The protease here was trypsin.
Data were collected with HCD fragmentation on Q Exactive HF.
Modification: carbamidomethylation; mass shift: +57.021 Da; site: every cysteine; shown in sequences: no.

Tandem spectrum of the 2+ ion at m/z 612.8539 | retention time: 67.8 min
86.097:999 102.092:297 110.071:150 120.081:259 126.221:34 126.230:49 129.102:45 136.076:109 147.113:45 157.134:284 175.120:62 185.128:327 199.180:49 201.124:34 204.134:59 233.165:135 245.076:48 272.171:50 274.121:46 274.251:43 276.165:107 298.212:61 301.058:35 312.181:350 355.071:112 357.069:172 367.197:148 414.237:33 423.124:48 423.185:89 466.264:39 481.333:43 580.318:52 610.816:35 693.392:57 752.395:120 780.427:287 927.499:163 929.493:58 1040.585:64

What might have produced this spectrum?
LALFSINVYGK (very high)

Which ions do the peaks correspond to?
ion	m/z
imm. L/I	86.097
imm. F	120.081
y1-18	129.102
imm. Y	136.076
y1	147.113
a2	157.134
b2	185.128
SI internal	201.124
y2	204.134
b3	298.212
y3	367.197
SINV internal	414.237
y4	466.264
y6	693.392
y7	780.427
y8	927.499
y9	1040.585

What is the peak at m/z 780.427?
The peak at m/z 780.427 is y7: the last 7 residues (SINVYGK), charge 1+.

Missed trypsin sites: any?
Missed cleavages: none.

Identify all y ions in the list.
y1, y2, y3, y4, y6, y7, y8 and y9.